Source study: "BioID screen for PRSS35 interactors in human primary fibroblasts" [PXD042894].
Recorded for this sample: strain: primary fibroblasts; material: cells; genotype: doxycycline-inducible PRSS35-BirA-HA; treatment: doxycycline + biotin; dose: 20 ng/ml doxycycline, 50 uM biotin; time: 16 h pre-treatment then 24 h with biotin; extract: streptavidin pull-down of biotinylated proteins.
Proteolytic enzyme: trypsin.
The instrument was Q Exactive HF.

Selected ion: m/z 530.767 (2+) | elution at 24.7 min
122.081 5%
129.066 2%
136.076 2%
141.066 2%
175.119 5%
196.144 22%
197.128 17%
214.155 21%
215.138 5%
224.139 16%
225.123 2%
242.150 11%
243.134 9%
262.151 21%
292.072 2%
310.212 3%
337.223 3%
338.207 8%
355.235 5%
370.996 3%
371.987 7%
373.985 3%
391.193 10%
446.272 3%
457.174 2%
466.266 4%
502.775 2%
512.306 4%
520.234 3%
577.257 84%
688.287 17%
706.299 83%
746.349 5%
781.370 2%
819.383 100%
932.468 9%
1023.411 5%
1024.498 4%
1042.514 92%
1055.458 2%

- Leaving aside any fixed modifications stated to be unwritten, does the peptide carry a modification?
  Negative.

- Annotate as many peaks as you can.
  175.119 (y(1) +R), 262.151 (y(2) +S), 391.193 (y(3) +E), 520.234 (y(4) +E), 577.257 (y(5) +G), 706.299 (y(6) +E), 819.383 (y(7) +L), 932.468 (y(8) +L), 242.150 (b(2) +QL), 355.235 (b(3) +L), 688.287 (y(6)-H2O), 224.139 (b(2)-H2O), 225.123 (b(2)-NH3), 337.223 (b(3)-H2O), 338.207 (b(3)-NH3), 466.266 (b(4)-H2O), 781.370 (b(7)-H2O), 214.155 (a(2)), 215.138 (int LE-CO), 243.134 (int LE)

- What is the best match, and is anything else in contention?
  QLLEGEESR [99%]

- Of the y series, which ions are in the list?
  y1, y2, y3, y4, y5, y6, y7 and y8.

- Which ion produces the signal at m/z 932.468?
  What appears at m/z 932.468 is y(8), namely the last 8 residues (LLEGEESR), charge 1+.

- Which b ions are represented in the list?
  b2 and b3.

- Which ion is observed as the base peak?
  The peak at m/z 819.383 belongs to y(7), i.e. the last 7 residues (LEGEESR), charge 1+.